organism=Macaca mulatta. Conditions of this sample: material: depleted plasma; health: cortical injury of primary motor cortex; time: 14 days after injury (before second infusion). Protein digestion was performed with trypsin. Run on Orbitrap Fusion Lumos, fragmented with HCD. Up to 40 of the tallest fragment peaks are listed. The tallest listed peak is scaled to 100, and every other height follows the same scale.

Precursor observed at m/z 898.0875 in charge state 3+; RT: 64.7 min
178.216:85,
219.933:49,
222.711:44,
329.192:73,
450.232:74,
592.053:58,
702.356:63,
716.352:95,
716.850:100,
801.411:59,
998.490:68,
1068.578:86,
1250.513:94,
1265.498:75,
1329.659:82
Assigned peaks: 329.192 (y3 +PGR) | 702.356 (y7) | 1068.578 (y11) | 1329.659 (y13 +TC[+57.0215]) | 1250.513 (b11)
Candidate sequences: {"AC[+57.0215]EDAQKTC[+57.0215]SVITC[+57.0215]GIPVTNGTPGR": "90%"}
Modifications: carbamidomethylation on C2, carbamidomethylation on C9 and carbamidomethylation on C14; Theoretical neutral mass: 2691.2415 Da; Mass error: -0.3 ppm; Bonds covered: 5 of 24; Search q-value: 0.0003